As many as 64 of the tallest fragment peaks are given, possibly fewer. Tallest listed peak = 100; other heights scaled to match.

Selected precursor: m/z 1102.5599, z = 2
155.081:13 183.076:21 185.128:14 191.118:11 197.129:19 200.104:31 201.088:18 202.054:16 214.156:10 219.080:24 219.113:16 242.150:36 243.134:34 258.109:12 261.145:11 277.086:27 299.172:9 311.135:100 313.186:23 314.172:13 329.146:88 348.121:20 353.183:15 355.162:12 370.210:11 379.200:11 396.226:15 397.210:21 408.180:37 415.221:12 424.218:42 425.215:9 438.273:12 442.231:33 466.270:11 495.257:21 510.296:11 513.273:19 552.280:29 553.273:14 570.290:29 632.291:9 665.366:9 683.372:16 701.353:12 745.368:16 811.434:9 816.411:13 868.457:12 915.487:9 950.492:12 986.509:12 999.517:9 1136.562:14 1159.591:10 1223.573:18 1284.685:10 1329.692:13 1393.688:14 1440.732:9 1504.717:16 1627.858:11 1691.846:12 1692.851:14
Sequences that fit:
* EAQLAGLQGISGEKETLAM[Oxidation]EL [very strong, 99%]
Modified residues: oxidation on M19; Chemical formula: C93H158N24O35S; Calculated mass: 2203.1042 Da; Share of listed intensity explained: 73%; Bond coverage: 13 of 20; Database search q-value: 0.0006; Protein: Putative Outer membrane protein, OmpA/MotB family (NITMOv2_0198, A0A0K2G6R5); Location: 214-234
Peak labels: 261.15 y2 | 408.18 y3 | 950.49 y8 | 1136.56 y10 | 1223.57 y11 | 1393.69 y13 | 1691.85 y16 | 201.09 b2 | 329.15 b3 | 442.23 b4 | 513.27 b5 | 570.29 b6 | 683.37 b7 | 811.43 b8 | 868.46 b9 | 243.13 y2-H2O | 415.22 y4-CH4SO | 1159.59 y11-CH4SO | 1329.69 y13-CH4SO | 1504.72 y14-NH3 | 1627.86 y16-CH4SO | 183.08 b2-H2O | 311.14 b3-H2O | 424.22 b4-H2O | 495.26 b5-H2O | 552.28 b6-H2O | 665.37 b7-H2O | 185.13 LA internal | 200.10 AQ internal | 214.16 QL-CO internal | 219.08 AM[Oxidation] internal | 242.15 QL internal | 277.09 M[Oxidation]E internal | 299.17 GLQ internal | 313.19 AQL internal | 348.12 AM[Oxidation]E internal | 370.21 QLAG internal | 1692.85 y16 iso1

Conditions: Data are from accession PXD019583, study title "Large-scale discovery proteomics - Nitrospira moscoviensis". Derived from Nitrospira moscoviensis. Sample conditions: strain: M-1; genome: NZ_CP011801.1; material: cells; medium: NOB mineral salts medium with nitrite; setting: membrane bioreactor, steady state; extract: membrane protein fraction (DDM solubilised). The digesting enzyme was chymotrypsin. The mass spectrometer was Q Exactive.